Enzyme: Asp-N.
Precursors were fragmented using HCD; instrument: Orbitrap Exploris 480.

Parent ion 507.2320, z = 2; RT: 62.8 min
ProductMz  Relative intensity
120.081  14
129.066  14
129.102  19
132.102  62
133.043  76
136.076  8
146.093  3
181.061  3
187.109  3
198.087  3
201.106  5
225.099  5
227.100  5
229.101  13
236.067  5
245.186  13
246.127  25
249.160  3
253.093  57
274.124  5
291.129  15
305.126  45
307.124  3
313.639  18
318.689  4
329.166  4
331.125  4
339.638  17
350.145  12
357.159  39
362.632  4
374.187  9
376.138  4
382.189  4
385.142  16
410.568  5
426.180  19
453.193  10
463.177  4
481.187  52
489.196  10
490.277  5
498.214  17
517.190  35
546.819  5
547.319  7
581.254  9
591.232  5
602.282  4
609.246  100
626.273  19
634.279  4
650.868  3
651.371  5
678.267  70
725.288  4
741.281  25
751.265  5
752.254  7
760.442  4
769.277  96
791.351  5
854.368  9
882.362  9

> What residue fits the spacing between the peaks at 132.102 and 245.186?
The gap is 113.084, which matches leucine or isoleucine (L/I), residue mass 113.084.

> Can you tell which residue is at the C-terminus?
Leucine or isoleucine, symbol L/I.

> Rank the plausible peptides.
DHPMQC(+57.02)IL
Certainty: secure

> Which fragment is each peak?
m/z 609.246: b(5)
m/z 769.277: b(6)
m/z 133.043: immonium C(cam)
m/z 132.102: y(1)
m/z 253.093: b(2)
m/z 481.187: b(4)
m/z 305.126: b(5)++
m/z 357.159: int(PMQ)
m/z 517.190: int(PMQC(+57.02))
m/z 741.281: a(6)
m/z 246.127: int(C(+57.02)I-CO)
m/z 385.142: b(6)++
m/z 245.186: y(2)
m/z 229.101: int(PM)
m/z 350.145: b(3)
m/z 453.193: a(4)
m/z 882.362: b(7)
m/z 581.254: a(5)
m/z 854.368: a(7)
m/z 752.254: b(6)-NH3
m/z 274.124: int(C(+57.02)I)
m/z 751.265: b(6)-H2O
m/z 591.232: b(5)-H2O
m/z 225.099: a(2)
m/z 201.106: int(PM-CO)
m/z 463.177: b(4)-H2O
m/z 376.138: b(6)-H2O++

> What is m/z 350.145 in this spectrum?
The ion b(3) gives the peak at m/z 350.145; it corresponds to the first 3 residues (DHP), charge 1+.